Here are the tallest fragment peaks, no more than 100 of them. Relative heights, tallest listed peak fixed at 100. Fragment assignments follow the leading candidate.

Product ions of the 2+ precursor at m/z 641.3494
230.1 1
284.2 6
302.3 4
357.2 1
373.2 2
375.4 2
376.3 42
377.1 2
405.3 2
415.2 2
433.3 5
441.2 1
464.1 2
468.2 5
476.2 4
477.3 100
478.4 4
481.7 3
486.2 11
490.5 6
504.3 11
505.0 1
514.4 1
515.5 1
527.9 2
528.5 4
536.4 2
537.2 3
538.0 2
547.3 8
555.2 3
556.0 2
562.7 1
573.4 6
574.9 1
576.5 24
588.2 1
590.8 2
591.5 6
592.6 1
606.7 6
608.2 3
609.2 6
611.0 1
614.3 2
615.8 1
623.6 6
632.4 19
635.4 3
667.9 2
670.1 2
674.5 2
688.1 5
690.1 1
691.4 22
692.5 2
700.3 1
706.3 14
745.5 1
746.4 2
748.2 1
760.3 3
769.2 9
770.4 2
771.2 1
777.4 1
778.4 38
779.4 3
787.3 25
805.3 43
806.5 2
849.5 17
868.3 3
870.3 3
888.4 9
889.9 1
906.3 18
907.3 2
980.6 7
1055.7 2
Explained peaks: y1+ +K(+229.16) = 376.3, y2+ +T = 477.3, y3+ +V = 576.5, y4+ +D = 691.4, y5+ +S = 778.4, y6+ +A = 849.5, y7+ +M = 980.6, y8++ +I = 547.3, b3+ +STI = 302.3, b4+ +M = 433.3, b5+ +A = 504.3, b7+ +SD = 706.3, b8+ +V = 805.3, b9+ +T = 906.3, b3-H2O+ = 284.2, b4-H2O+ = 415.2, b5-H2O+ = 486.2, b6-H2O+ = 573.4, b8-H2O+ = 787.3, b9-H2O+ = 888.4, prec-H2O++ = 632.4, y2+ isotope = 478.4, y4+ isotope = 692.5, y5+ isotope = 779.4, b8+ isotope = 806.5, b9+ isotope = 907.3
Rank 1: STIMASDVTK(+229.16), probability 0.99
Calculated mass: 1280.6849 Da
Precursor error: -0.5 ppm
Matched intensity: 77%
Bonds covered: 8 of 9
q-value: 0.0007
Measured neutral mass: 1280.684 Da
Residues whose order the peaks leave open: S1-T2

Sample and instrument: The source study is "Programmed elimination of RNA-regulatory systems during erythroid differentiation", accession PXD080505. The study's record names Homo sapiens and Mus musculus. Conditions of this sample: material: sorted blood reticulocytes; method: TMT multiplexed, SPS-MS3 with FAIMS; fraction: BPRP fraction 08. The protease used was trypsin. Fragmentation was done with CID. Fragment m/z values are accurate only to about 0.5.